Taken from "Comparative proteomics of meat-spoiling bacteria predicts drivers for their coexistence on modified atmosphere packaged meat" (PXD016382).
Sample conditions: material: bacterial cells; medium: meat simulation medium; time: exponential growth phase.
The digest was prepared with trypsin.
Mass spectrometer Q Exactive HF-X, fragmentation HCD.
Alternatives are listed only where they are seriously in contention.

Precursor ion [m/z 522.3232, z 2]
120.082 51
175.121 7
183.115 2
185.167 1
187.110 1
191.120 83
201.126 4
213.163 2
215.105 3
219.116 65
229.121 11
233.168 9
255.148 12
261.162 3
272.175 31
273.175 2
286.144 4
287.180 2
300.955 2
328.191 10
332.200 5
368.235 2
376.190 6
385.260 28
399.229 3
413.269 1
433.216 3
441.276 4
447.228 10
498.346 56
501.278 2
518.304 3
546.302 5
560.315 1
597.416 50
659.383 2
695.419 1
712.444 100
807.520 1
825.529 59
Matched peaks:
* 175.121 = y1 +R
* 272.175 = y2 +P
* 385.260 = y3 +I
* 498.346 = y4 +L
* 597.416 = y5 +V
* 712.444 = y6 +D
* 825.529 = y7 +I
* 413.269 = y7²⁺
* 219.116 = b2 +AF
* 332.200 = b3 +I
* 447.228 = b4 +D
* 546.302 = b5 +V
* 659.383 = b6 +L
* 255.148 = y2-NH3
* 368.235 = y3-NH3
* 695.419 = y6-NH3
* 807.520 = y7-H2O
* 191.120 = a2
* 518.304 = a5
* 185.167 = internal-VL-CO
* 187.110 = internal-DV-CO
* 201.126 = internal-ID-CO
* 213.163 = internal-VL
* 215.105 = internal-DV
* 229.121 = internal-ID
* 233.168 = internal-FI-CO
* 261.162 = internal-FI
* 328.191 = internal-IDV
* 376.190 = internal-FID
* 441.276 = internal-IDVL
* 120.082 = imm(F)
Top hit: AFIDVLIPR (99%)
Monoisotopic mass: 1042.6175 Da; Bonds covered: 7 of 8; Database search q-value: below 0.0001; Neutral mass: 1042.632 Da; Stretches of unproven order: A1-F2